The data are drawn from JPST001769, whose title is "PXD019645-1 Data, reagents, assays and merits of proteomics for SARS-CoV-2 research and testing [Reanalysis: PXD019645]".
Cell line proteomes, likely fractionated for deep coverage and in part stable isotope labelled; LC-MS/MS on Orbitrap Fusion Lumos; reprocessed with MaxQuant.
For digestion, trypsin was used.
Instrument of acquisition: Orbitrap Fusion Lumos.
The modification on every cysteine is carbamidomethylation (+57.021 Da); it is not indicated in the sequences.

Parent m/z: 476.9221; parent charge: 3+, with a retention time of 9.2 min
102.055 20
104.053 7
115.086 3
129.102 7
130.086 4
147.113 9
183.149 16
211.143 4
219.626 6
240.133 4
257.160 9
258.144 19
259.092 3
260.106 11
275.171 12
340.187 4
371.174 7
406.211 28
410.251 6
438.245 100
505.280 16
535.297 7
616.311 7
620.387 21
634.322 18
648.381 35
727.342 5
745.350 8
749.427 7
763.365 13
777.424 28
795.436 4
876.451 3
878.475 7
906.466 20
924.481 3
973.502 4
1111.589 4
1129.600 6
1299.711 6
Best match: EGLRPLEEVMQK [0.99]
Formula: C61H105N17O20S; Monoisotopic mass: 1427.7442 Da; Mass error: +0.2 ppm; Matched intensity: 88%; Cleavages seen: 10 of 11; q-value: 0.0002; Order taken from the database: G2-L3
Assigned peaks:
- a1, 102.06
- imm. M, 104.05
- y1-H2O, 129.10
- y1-NH3, 130.09
- y1, 147.11
- int PL-CO, 183.15
- int PL, 211.14
- b4-H2O++, 219.63
- y2-H2O, 257.16
- y2-NH3, 258.14
- int EE, 259.09
- int MQ, 260.11
- y2, 275.17
- int PLE, 340.19
- y3, 406.21
- b4-H2O, 438.25
- y4, 505.28
- b5-H2O, 535.30
- y5-H2O, 616.31
- y5, 634.32
- b6-H2O, 648.38
- y6-H2O, 745.35
- y6, 763.37
- b7-H2O, 777.42
- b7, 795.44
- y7, 876.45
- b8-H2O, 906.47
- b8, 924.48
- y8, 973.50
- y9-H2O, 1111.59
- y9, 1129.60
- y11, 1299.71